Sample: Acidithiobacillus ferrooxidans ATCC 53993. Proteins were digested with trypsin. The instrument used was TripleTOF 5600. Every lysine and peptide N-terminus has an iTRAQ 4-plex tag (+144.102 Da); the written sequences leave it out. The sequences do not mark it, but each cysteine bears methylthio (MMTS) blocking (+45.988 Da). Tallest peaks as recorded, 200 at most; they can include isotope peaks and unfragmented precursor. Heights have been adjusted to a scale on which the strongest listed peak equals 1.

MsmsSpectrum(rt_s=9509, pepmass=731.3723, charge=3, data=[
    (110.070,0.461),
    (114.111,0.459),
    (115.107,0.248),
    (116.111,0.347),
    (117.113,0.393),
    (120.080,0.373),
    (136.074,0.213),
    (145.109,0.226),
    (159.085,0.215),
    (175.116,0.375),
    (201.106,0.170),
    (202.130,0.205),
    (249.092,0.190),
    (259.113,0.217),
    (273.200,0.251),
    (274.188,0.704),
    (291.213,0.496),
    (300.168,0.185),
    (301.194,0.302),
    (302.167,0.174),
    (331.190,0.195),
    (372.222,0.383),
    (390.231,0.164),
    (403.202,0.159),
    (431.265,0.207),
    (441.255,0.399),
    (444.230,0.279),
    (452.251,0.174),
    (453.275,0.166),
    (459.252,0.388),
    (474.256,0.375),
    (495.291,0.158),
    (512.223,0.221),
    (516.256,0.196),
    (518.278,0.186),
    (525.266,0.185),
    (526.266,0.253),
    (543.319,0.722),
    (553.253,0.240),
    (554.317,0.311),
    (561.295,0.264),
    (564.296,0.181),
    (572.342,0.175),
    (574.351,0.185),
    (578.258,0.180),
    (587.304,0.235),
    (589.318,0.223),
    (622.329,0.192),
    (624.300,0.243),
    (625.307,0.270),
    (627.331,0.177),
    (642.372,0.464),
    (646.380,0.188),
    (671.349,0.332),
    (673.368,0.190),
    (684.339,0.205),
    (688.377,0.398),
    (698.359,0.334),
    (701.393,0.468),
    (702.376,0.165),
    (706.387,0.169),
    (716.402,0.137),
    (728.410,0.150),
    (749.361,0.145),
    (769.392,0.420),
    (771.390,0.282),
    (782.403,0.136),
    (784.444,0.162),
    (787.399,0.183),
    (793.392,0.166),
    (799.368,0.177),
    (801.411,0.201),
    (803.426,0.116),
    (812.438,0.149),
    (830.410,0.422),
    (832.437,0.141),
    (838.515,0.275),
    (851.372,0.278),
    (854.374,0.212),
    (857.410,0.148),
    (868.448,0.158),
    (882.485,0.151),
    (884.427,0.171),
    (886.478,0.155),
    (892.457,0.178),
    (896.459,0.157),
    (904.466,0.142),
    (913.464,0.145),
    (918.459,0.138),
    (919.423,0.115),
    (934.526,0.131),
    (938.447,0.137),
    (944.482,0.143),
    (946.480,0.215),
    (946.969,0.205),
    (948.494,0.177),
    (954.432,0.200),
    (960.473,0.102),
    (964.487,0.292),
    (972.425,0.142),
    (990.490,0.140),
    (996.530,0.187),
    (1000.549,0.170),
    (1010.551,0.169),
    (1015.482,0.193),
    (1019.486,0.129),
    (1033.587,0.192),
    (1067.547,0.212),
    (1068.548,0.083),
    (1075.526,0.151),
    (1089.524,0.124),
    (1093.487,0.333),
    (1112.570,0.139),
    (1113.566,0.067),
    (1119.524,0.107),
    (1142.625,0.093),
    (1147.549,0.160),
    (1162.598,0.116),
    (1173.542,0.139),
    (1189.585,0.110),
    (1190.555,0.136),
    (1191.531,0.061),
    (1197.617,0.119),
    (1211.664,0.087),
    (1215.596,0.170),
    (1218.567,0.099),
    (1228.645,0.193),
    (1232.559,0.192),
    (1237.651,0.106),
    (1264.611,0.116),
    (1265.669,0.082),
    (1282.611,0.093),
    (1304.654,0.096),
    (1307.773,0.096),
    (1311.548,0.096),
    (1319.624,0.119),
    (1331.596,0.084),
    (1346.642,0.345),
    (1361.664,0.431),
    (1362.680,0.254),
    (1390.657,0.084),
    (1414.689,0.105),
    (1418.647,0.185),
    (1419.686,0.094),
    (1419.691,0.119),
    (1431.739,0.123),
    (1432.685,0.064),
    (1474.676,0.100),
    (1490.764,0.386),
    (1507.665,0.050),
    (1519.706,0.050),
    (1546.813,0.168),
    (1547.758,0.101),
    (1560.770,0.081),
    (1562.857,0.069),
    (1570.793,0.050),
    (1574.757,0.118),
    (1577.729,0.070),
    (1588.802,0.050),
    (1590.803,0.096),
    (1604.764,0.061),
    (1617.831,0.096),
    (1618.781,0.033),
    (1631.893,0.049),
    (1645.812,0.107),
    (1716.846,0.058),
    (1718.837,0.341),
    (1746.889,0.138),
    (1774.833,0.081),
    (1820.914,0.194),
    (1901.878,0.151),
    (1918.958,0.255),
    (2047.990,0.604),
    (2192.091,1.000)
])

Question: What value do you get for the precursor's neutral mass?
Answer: It comes to 2191.095 Da, via (m/z − 1.00728) × 3.

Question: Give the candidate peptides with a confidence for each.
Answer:
1) GVASLEELRELCVEAEVR, probability 0.99

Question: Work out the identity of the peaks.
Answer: reporter = 114.111, reporter = 115.107, reporter = 116.111, reporter = 117.113, intact tag = 145.109, y1 = 175.116, b1 = 202.130, a2 = 273.200, y2 = 274.188, b2 = 301.194, b4-H2O = 441.255, y4 = 474.256, b5 = 572.342, y10++ = 625.307, b6 = 701.393, y6 = 702.376, b7-H2O = 812.438, y7 = 851.372, y16++ = 946.480, y9 = 1093.487, b10 = 1228.645, y10-NH3 = 1232.559, y12-NH3 = 1474.676, b12 = 1490.764, y14-NH3 = 1716.846, b14 = 1718.837, y15 = 1820.914, b16-NH3 = 1901.878, b16 = 1918.958

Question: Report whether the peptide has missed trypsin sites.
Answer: 1 missed: after R9.

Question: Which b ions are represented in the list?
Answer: b1, b2, b5, b6, b10, b12, b14 and b16.